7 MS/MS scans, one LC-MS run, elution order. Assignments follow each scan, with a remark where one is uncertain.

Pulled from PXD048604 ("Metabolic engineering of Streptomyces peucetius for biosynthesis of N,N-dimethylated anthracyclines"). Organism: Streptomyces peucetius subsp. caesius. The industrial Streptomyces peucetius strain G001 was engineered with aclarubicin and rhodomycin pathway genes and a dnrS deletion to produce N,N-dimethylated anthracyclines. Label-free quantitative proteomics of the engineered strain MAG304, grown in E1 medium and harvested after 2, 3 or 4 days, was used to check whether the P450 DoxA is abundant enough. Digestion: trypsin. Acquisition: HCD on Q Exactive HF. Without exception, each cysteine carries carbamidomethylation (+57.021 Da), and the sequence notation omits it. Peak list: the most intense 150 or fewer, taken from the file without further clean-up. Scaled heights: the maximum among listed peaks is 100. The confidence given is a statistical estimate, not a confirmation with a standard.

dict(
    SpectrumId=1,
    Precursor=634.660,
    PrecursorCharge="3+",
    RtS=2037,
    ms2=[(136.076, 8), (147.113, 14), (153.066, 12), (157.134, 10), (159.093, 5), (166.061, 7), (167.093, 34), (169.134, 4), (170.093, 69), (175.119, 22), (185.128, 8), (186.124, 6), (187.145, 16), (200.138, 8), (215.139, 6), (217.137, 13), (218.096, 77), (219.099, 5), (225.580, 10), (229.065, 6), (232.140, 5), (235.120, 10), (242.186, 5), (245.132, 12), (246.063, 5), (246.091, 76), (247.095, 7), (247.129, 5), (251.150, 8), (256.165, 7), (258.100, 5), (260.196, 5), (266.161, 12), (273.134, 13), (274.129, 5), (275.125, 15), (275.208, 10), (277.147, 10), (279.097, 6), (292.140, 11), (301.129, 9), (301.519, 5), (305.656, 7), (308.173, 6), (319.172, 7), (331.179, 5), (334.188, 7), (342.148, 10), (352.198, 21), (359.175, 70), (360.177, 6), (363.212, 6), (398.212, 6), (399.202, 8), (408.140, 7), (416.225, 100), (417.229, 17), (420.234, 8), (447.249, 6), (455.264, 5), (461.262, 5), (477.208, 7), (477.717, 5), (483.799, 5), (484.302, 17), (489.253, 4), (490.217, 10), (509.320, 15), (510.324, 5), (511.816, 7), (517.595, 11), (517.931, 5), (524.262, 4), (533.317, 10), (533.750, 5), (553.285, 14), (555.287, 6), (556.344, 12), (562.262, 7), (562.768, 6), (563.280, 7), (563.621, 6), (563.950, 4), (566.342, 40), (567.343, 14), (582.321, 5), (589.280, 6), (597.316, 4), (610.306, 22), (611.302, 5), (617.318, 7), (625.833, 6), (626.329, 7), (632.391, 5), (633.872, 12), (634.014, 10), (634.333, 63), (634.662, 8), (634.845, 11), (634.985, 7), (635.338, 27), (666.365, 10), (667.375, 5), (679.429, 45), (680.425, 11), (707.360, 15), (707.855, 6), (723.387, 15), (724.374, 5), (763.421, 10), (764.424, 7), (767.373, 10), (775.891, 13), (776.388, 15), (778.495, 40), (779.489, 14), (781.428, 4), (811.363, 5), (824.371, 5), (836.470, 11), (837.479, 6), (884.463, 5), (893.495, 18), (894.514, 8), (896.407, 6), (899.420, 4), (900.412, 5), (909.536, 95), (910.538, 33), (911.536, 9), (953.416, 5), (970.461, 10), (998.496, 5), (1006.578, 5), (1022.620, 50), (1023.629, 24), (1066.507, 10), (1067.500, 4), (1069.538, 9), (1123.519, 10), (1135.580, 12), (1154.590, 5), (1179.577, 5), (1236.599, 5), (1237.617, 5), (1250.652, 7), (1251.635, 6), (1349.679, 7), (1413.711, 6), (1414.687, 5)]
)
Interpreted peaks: no assignments
Likeliest peptide: no confident match

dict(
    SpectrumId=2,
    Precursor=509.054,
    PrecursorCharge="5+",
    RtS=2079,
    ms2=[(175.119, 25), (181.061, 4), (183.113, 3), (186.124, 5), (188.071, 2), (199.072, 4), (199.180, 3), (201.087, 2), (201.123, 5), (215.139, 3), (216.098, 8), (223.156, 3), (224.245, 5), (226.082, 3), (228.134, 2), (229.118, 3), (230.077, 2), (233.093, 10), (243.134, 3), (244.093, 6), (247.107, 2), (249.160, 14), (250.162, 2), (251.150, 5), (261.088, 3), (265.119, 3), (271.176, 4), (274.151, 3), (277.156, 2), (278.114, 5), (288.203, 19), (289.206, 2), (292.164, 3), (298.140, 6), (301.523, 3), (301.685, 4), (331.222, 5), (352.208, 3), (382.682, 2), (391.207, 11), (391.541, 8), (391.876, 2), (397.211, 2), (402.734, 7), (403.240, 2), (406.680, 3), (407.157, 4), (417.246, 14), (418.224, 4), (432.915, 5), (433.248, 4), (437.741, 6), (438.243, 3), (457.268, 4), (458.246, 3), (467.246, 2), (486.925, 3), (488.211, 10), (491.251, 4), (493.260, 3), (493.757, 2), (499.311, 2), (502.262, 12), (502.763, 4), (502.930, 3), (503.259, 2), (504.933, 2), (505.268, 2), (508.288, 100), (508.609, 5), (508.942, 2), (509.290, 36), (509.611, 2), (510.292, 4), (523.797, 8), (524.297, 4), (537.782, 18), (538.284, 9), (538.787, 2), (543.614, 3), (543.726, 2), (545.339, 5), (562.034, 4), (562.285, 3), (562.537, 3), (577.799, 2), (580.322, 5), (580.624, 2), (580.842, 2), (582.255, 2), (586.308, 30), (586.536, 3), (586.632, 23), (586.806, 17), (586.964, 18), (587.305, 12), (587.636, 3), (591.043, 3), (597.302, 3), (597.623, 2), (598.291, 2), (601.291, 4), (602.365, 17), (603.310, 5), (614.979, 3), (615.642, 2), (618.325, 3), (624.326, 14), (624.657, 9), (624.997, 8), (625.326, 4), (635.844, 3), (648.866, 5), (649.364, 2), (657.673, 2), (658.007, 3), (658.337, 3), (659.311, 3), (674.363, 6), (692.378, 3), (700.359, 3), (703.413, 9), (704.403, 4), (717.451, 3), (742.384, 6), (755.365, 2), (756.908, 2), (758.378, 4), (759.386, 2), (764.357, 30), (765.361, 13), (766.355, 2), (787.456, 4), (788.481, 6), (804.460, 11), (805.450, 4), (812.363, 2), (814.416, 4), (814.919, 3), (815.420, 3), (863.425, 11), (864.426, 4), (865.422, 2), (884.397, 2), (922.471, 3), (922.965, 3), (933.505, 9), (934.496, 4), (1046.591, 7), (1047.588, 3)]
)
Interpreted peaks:
175.12: y1
261.09: b2-NH3
271.18: y2-NH3
278.11: b2
288.20: y2
289.21: y2 iso1
301.69: y5 2+
352.21: y6 2+
402.73: y7 2+
407.16: b3
417.25: y3
432.92: y11 3+
433.25: y11 3+ iso1
457.27: int(LLET)
458.25: y8-H2O 2+
523.80: y9 2+
524.30: y9 2+ iso1
545.34: y4
602.37: y5
614.98: y16 3+
648.87: y11 2+
649.36: y11 2+ iso1
657.67: y17 3+
658.01: y17 3+ iso1
658.34: y17 3+ iso2
703.41: y6
756.91: y13 2+
804.46: y7
814.42: y14 2+
814.92: y14 2+ iso1
815.42: y14 2+ iso2
933.51: y8
1046.59: y9
1047.59: y9 iso1
Likeliest peptide: YNEYKSQDSEHLLETTGKELR as its M+1 isotope
Certainty: firm
Elemental formula: C109H170N30O40
Backbone bonds with an ion: 16 of 20
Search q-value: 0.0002

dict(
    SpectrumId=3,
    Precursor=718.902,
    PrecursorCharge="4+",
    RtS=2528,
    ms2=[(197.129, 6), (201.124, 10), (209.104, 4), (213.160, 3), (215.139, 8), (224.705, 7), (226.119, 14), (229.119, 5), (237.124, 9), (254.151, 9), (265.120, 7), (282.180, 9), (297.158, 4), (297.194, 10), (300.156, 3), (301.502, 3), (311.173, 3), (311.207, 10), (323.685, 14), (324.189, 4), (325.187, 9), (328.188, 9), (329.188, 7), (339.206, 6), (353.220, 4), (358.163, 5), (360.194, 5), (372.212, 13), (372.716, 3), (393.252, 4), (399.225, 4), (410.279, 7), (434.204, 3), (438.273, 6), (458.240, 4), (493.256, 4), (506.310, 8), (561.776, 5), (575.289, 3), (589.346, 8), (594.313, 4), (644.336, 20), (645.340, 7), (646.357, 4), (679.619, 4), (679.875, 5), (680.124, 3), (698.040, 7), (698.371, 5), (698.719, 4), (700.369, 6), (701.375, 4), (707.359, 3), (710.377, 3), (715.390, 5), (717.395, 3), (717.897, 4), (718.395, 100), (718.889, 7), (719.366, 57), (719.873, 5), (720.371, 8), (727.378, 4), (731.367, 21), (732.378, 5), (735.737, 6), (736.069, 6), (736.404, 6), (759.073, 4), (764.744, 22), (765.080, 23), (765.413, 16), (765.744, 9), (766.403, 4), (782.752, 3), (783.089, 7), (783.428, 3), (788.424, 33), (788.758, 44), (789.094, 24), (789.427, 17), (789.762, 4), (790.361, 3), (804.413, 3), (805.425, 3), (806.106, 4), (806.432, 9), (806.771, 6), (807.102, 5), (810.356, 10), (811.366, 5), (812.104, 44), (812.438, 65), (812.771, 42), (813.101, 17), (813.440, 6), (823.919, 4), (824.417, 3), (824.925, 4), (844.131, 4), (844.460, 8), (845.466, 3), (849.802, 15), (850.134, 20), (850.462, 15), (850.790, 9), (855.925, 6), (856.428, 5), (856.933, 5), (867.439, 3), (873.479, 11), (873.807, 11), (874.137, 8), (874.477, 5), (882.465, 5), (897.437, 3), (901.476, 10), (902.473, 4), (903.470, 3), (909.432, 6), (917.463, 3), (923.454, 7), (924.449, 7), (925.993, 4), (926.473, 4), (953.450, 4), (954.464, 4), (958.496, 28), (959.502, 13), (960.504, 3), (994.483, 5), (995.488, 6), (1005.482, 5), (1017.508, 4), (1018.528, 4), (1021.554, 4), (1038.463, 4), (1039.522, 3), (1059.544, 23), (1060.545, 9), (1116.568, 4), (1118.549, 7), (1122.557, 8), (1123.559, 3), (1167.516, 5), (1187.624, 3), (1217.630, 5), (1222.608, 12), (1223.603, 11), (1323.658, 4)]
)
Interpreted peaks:
226.12: int(GPA)
254.15: b3
282.18: int(PAL)
297.19: a4
323.69: y5 2+
324.19: y5 2+ iso1
325.19: b4
339.21: int(GPAL)
353.22: int(PALA)
410.28: a5
438.27: b5
646.36: y5
679.62: y27 4+
679.88: y27 4+ iso1
680.12: y27 4+ iso2
698.04: y20 3+
698.37: y20 3+ iso1
735.74: y21 3+
736.07: y21 3+ iso1
736.40: y21 3+ iso2
764.74: y22 3+
765.08: y22 3+ iso1
765.41: y22 3+ iso2
765.74: y22 3+ iso3
788.42: y23 3+
788.76: y23 3+ iso1
789.09: y23 3+ iso2
789.43: y23 3+ iso3
812.10: y24 3+
812.44: y24 3+ iso1
812.77: y24 3+ iso2
813.10: y24 3+ iso3
849.80: y25 3+
850.13: y25 3+ iso1
850.46: y25 3+ iso2
850.79: y25 3+ iso3
873.48: y26 3+
873.81: y26 3+ iso1
874.14: y26 3+ iso2
874.48: y26 3+ iso3
917.46: y18-NH3 2+
925.99: y18 2+
Likeliest peptide: VGPALAASLQLAGHRPVAASGVSDESVRR as its M+1 isotope
Certainty: fair

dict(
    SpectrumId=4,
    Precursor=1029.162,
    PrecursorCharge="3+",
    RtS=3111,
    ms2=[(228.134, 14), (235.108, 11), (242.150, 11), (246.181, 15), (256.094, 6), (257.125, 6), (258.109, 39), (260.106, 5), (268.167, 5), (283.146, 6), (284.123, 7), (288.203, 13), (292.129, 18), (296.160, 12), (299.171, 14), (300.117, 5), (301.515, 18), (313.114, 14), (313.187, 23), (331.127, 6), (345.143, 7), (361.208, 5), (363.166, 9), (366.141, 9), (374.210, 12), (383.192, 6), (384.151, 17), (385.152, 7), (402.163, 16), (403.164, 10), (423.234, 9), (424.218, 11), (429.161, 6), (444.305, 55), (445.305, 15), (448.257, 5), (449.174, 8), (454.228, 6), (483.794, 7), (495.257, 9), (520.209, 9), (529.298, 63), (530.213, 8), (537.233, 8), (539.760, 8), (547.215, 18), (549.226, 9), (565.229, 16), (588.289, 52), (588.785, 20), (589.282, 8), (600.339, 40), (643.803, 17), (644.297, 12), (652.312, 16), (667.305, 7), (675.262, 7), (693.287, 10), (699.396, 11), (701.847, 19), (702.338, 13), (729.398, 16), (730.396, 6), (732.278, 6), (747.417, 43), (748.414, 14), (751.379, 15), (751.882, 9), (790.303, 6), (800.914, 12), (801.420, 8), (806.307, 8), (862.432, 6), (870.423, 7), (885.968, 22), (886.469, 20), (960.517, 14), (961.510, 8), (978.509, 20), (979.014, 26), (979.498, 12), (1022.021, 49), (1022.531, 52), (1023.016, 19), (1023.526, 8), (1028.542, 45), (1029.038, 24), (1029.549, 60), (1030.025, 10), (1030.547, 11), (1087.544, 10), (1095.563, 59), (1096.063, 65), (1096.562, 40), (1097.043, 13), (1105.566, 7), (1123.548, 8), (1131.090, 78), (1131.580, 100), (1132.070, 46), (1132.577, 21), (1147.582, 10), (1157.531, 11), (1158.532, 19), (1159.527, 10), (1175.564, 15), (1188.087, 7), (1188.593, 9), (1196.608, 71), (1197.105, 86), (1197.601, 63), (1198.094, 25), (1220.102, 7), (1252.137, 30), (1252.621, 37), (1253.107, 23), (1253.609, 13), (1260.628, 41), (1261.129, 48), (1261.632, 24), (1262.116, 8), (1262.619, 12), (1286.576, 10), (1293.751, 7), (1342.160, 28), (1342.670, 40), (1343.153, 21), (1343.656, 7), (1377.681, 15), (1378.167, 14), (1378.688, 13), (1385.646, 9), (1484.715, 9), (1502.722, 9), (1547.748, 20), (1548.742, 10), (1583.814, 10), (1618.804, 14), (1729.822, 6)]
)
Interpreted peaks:
228.13: int(VQ)
235.11: int(AY)
258.11: int(GEA)
260.11: int(QM)
288.20: y2
292.13: int(YQ)
299.17: int(QGI)
313.11: b4-H2O
331.13: b4
345.14: int(SGEA)
363.17: int(AYQ)
374.21: y6 2+
384.15: b5-H2O
385.15: b5-H2O iso1
402.16: b5
403.16: b5 iso1
429.16: int(PSED)
444.31: y3
445.31: y3 iso1
537.23: a6
539.76: y9 2+
547.22: b6-H2O
565.23: b6
588.29: y10 2+
643.80: y11-NH3 2+
652.31: y11 2+
675.26: b7-H2O
693.29: b7
701.85: y12 2+
729.40: y6-H2O
730.40: y6-H2O iso1
747.42: y6
751.38: y13 2+
751.88: y13 2+ iso1
800.91: y14 2+
801.42: y14 2+ iso1
806.31: b8-H2O
862.43: y7
885.97: y16 2+
886.47: y16 2+ iso1
978.51: y18 2+
979.01: y18 2+ iso1
1022.02: y19 2+
1022.53: y19 2+ iso1
1095.56: y20 2+
1096.06: y20 2+ iso1
1096.56: y20 2+ iso2
1131.09: y21 2+
1158.53: y10-NH3
1159.53: y10-NH3 iso1
1175.56: y10
1188.09: y22-NH3 2+
1188.59: y22-NH3 2+ iso1
1196.61: y22 2+
1197.11: y22 2+ iso1
1197.60: y22 2+ iso2
1198.09: y22 2+ iso3
1252.14: y23-NH3 2+
1260.63: y23 2+
1261.13: y23 2+ iso1
1261.63: y23 2+ iso2
1286.58: y11-NH3
1342.16: y24 2+
1342.67: y24 2+ iso1
1377.68: y25 2+
1385.65: y12-NH3
1484.72: y13-NH3
1583.81: y14-NH3
Likeliest peptide: GSGEAYQMAFSGQGIVVVQPSEDSTDRLR as its M+1 isotope
Certainty: firm
Elemental formula: C130H206N38O47S
Backbone bonds with an ion: 19 of 28
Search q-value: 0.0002
Taxon: Streptomyces peucetius

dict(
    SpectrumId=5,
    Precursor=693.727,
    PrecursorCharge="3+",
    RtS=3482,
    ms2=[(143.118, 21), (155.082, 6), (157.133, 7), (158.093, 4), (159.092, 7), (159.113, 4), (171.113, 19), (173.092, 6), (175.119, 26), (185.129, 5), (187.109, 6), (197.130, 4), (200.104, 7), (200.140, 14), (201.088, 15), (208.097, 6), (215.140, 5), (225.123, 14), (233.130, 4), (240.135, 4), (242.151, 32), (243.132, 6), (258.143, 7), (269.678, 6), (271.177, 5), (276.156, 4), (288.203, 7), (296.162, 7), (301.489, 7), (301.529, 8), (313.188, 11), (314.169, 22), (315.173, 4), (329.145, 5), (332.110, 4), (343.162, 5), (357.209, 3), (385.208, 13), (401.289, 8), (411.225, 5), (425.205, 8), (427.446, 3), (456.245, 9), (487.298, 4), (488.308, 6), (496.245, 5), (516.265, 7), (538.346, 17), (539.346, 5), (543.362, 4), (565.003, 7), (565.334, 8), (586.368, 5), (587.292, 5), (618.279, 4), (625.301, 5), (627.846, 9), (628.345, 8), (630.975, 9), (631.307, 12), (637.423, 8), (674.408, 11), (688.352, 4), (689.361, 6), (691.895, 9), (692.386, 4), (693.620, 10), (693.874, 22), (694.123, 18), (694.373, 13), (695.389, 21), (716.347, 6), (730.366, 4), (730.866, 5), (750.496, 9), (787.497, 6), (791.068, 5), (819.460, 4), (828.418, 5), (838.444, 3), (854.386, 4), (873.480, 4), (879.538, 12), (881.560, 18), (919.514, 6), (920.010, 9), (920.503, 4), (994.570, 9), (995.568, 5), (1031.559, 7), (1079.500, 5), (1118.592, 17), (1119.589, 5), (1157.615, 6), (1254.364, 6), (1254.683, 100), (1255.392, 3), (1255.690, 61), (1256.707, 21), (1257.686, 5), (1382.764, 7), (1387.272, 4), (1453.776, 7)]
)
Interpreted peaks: no assignments
Likeliest peptide: unknown

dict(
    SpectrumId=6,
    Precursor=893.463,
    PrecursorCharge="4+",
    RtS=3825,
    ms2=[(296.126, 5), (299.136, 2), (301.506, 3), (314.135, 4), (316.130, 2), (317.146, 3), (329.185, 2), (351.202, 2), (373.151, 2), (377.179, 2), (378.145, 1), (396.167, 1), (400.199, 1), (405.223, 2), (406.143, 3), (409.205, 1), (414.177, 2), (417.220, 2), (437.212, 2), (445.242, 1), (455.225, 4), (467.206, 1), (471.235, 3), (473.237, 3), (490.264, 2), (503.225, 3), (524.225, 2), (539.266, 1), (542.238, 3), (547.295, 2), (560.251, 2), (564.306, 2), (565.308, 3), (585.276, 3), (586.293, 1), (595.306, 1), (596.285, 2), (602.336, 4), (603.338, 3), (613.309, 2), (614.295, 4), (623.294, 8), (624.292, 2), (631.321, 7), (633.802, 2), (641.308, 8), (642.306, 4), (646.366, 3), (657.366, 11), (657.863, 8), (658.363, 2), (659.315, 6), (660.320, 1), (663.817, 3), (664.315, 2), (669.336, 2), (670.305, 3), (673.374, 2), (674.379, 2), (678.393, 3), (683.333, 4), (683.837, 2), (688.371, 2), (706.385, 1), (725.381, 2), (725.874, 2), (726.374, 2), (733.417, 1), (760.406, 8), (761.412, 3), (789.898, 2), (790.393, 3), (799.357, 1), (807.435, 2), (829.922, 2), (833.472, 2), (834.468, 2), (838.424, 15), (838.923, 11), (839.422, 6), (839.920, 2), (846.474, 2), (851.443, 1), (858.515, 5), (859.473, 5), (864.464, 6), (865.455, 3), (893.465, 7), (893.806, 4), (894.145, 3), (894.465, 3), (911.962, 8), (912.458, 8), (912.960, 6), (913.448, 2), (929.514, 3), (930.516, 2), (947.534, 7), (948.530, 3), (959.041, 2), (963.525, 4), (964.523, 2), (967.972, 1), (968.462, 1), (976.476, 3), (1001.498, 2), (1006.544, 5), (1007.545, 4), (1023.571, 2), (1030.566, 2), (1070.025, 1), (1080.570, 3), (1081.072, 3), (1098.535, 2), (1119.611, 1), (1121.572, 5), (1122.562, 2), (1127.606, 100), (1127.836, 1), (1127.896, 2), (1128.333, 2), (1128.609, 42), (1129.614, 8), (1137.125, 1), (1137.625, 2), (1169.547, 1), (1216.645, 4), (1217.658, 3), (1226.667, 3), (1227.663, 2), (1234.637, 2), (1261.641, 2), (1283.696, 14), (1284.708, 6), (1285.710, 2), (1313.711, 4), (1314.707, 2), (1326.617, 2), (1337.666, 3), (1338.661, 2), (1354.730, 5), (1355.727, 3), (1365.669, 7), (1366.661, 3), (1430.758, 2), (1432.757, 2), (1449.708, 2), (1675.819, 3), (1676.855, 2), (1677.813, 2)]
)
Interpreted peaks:
296.13: int(PES-H2O)
314.14: int(PES)
373.15: int(GWE)
400.20: y3-NH3
405.22: int(PHAV)
417.22: y3
547.30: b5
560.25: int(WEFP)
602.34: y5
603.34: y5 iso1
646.37: b6
673.37: y6
674.38: y6 iso1
725.38: y14 2+
760.41: y7
761.41: y7 iso1
789.90: y15 2+
790.39: y15 2+ iso1
829.92: y16-NH3 2+
838.42: y16 2+
838.92: y16 2+ iso1
839.42: y16 2+ iso2
839.92: y16 2+ iso3
846.47: b8
859.47: y8
911.96: y17 2+
912.46: y17 2+ iso1
912.96: y17 2+ iso2
929.51: b9-H2O
930.52: b9-H2O iso1
947.53: b9
948.53: b9 iso1
967.97: y18-NH3 2+
976.48: y18 2+
1006.54: y9
1007.55: y9 iso1
1121.57: y10
1216.65: y11-H2O
1217.66: y11-H2O iso1
1234.64: y11
1430.76: b14
1675.82: y16
Likeliest peptide: IQPHAVSLTPESLGWEFPEGGTLDFVSAGKQNR as its M+3 isotope
Certainty: good
Elemental formula: C160H243N43O50
Backbone bonds with an ion: 18 of 32
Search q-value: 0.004
Taxon: Streptomyces peucetius

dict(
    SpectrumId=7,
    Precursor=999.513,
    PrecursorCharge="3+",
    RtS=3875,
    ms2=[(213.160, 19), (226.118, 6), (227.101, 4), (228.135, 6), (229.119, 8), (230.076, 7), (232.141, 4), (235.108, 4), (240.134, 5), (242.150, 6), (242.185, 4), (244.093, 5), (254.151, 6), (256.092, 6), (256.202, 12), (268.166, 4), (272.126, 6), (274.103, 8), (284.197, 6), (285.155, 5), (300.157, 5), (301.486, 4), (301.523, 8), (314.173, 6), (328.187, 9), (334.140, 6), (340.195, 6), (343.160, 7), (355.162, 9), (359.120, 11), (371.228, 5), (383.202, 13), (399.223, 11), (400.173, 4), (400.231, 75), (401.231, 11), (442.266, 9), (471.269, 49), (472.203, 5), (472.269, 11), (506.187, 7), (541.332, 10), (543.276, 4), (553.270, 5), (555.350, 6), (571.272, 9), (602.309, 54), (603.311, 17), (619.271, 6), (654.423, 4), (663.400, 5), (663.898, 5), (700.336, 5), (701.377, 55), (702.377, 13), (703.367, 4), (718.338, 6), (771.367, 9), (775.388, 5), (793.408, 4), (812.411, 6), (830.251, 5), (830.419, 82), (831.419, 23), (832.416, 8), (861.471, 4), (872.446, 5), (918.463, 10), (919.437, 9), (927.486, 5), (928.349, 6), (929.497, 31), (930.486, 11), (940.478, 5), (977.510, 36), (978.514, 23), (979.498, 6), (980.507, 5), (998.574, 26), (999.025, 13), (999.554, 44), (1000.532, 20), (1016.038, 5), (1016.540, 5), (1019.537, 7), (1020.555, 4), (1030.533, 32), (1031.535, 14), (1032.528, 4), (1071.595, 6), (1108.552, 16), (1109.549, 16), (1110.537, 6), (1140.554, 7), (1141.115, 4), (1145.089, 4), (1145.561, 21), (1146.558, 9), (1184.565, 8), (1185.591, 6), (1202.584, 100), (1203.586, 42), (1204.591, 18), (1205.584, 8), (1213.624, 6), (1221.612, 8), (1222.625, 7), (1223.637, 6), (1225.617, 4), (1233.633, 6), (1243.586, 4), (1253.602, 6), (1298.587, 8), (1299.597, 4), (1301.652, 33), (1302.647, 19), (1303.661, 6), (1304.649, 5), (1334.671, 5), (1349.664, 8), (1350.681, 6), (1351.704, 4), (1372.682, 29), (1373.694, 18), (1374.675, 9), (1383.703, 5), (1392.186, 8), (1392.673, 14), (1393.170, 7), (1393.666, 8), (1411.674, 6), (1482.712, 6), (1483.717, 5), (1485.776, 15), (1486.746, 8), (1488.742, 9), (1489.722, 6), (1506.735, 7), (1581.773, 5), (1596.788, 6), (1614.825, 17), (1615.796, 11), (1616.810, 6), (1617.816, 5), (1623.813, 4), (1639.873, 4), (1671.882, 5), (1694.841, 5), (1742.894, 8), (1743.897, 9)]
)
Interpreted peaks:
213.16: b2
226.12: int(PAG)
228.14: int(AVG)
229.12: int(VE)
230.08: int(DGG)
232.14: y2
235.11: int(FS)
240.13: int(APA)
242.19: int(LK)
244.09: int(GGE)
256.09: int(GDT-H2O)
272.13: int(VDG)
274.10: int(GDT)
284.20: int(LAV)
314.17: int(ELA)
328.19: b3
334.14: int(GEF)
343.16: int(AVGD)
359.12: int(DGGE)
371.23: int(LKE)
383.20: y4-NH3
400.23: y4
401.23: y4 iso1
442.27: int(ALKE)
471.27: y5
472.27: y5 iso1
543.28: a6
571.27: b6
602.31: y6
603.31: y6 iso1
700.34: b7-H2O
701.38: y7
702.38: y7 iso1
718.34: b7
812.41: b15 2+
830.42: y8
831.42: y8 iso1
832.42: y8 iso2
929.50: y9
1030.53: y10
1031.54: y10 iso1
1145.56: y11
1146.56: y11 iso1
1184.57: y12-H2O
1202.58: y12
1203.59: y12 iso1
1204.59: y12 iso2
1205.58: y12 iso3
1225.62: a12
1253.60: b12
1301.65: y13
1302.65: y13 iso1
1303.66: y13 iso2
1334.67: y26 2+
1372.68: y14
1373.69: y14 iso1
1392.19: y27 2+
1485.78: y15
1596.79: y16-H2O
1614.83: y16
1623.81: b15
1742.89: y17
1743.90: y17 iso1
Likeliest peptide: LVDGGEFSTYALKELAVGDTVEVMAPAGR as its M+1 isotope
Certainty: firm
Elemental formula: C132H211N33O44S
Backbone bonds with an ion: 19 of 28
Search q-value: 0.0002
Taxon: Streptomyces peucetius